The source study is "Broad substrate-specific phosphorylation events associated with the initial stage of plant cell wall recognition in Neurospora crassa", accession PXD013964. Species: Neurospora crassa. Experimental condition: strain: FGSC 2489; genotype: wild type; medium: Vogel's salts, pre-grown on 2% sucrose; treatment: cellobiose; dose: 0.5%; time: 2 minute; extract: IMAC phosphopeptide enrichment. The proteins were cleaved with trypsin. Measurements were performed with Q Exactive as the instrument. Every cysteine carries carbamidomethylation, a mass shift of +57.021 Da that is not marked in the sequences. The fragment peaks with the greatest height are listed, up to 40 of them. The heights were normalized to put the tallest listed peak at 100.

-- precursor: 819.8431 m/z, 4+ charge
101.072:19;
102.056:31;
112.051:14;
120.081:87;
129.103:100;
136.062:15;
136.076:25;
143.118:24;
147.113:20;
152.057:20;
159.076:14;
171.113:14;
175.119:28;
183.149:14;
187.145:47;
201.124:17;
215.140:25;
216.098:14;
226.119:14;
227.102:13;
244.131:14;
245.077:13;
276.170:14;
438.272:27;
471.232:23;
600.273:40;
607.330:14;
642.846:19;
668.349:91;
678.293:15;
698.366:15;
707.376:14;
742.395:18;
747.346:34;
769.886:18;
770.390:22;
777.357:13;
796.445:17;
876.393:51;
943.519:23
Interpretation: ARQDEFEES[Phospho]DDEDM[Oxidation]AQANGVFKPNGPQR
Certainty: good
Modifications: phosphorylation on S9 and oxidation on M14
Formula: C131H199N40O55PS
Share of listed intensity explained: 52%
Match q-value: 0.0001
From protein: histone deacetylase (hda-3, Q7SEB0)
Location: 439-466
Stretches of unproven order: A1-D4, E8-M14, A15-Q16, N18-V20, P23-Q27
Ions assigned: 175.12 -> y1, 668.35 -> y6, 796.45 -> y7, 943.52 -> y8, 607.33 -> y11(2+), 642.85 -> y12(2+), 742.40 -> y14(2+), 471.23 -> b4, 600.27 -> b5, 747.35 -> b6, 876.39 -> b7, 698.37 -> y13-NH3(2+), 226.12 -> int. PQ, 245.08 -> int. DE, 276.17 -> int. FK, 101.07 -> immonium Q, 102.06 -> immonium E, 120.08 -> immonium F